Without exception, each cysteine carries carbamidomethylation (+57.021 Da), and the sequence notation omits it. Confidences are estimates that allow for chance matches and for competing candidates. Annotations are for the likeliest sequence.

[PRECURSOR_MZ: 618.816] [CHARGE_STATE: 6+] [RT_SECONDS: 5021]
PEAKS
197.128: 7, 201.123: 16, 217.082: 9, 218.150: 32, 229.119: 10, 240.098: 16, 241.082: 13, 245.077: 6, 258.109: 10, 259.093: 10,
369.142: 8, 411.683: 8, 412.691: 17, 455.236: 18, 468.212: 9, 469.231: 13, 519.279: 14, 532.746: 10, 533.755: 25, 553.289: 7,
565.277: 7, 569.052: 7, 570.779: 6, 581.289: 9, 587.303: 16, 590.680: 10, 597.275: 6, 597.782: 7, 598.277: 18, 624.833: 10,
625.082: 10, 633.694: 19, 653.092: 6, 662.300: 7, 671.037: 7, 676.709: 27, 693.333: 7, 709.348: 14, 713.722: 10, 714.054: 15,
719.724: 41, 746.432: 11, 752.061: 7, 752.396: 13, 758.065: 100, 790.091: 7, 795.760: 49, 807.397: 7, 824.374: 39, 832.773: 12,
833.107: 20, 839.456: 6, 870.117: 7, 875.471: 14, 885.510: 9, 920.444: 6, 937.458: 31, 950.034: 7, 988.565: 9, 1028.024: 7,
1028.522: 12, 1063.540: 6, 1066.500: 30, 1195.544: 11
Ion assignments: 218.150 = y(2) | 519.279 = y(5) | 988.565 = y(9) | 885.510 = y(16)++ | 590.680 = y(16)+++ | 950.034 = y(17)++ | 633.694 = y(17)+++ | 676.709 = y(18)+++ | 719.724 = y(19)+++ | 758.065 = y(20)+++ | 795.760 = y(21)+++ | 581.289 = b(5) | 709.348 = b(6) | 824.374 = b(7) | 412.691 = b(7)++ | 937.458 = b(8) | 469.231 = b(8)++ | 1066.500 = b(9) | 533.755 = b(9)++ | 1195.544 = b(10) | 598.277 = b(10)++ | 662.300 = b(11)++ | 201.123 = y(2)-NH3 | 553.289 = a(5) | 217.082 = internal DE-CO | 229.119 = internal DL | 240.098 = internal EQ-H2O | 241.082 = internal EE-H2O | 245.077 = internal DE | 258.109 = internal EQ | 259.093 = internal EE
Peptide call: MQAHIQDLEEQLDEEEGARQKLQLEKVTAEAK (high)
Matched intensity: 67%; Backbone bonds with an ion: 15 of 31; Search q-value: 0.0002; Species: Homo sapiens

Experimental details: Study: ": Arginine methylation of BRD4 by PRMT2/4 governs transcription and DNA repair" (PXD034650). Origin (species): Homo sapiens. Cleavage enzyme: trypsin. The measurements used Orbitrap Fusion Lumos as the mass spectrometer and HCD for fragmentation.